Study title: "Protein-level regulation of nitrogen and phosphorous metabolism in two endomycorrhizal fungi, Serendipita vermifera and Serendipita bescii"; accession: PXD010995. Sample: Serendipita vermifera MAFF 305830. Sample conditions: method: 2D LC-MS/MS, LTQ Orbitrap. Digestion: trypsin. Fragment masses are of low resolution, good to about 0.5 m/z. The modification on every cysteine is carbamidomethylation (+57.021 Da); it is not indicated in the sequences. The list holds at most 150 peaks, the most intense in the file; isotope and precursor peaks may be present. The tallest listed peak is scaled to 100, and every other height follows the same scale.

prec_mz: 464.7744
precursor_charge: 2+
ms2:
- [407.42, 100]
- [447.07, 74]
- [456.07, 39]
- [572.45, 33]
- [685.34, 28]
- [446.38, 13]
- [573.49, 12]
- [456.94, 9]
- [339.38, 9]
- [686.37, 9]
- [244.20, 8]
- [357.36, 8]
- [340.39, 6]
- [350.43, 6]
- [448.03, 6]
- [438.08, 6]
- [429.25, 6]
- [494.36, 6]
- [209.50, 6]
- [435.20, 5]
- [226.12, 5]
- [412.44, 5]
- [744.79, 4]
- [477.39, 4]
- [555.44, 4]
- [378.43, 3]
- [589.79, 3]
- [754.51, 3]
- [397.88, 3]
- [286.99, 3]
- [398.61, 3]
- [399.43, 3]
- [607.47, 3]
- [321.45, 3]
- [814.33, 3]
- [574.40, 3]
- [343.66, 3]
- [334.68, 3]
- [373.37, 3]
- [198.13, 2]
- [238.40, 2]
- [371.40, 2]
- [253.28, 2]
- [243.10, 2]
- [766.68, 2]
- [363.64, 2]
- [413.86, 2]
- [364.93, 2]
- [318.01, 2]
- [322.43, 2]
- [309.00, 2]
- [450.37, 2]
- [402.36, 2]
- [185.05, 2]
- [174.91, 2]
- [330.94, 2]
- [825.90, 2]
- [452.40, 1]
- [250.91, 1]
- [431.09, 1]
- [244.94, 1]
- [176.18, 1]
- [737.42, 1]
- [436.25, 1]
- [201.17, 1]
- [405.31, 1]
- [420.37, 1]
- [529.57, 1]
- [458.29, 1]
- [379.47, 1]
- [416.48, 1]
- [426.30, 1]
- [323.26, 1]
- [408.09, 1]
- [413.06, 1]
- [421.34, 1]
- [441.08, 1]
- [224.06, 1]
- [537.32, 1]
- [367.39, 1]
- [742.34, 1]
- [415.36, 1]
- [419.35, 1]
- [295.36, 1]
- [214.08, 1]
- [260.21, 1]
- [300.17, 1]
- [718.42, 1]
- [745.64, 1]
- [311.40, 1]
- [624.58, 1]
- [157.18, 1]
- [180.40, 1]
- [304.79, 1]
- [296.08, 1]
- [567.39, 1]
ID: DKLHLFR
Conf.: 99%
Formula: C43H69N13O10
Backbone bonds with an ion: 6 of 6
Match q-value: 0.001
Taxon: Serendipita vermifera
Order not fixed by the main ion series: none
Labelled peaks: y3 +LFR at 435.20 | y4 +H at 572.45 | y5 +L at 685.34 | y6^2+ +K at 407.42 | b2 +DK at 244.20 | b3 +L at 357.36 | b4 +H at 494.36 | b5 +L at 607.47 | b6 +F at 754.51 | y4-17 at 555.44 | b2-18 at 226.12 | b3-18 at 339.38 | b4-17 at 477.39 | p-18^2+ at 456.07 | y3 M+1 at 436.25 | y4 M+1 at 573.49 | y5 M+1 at 686.37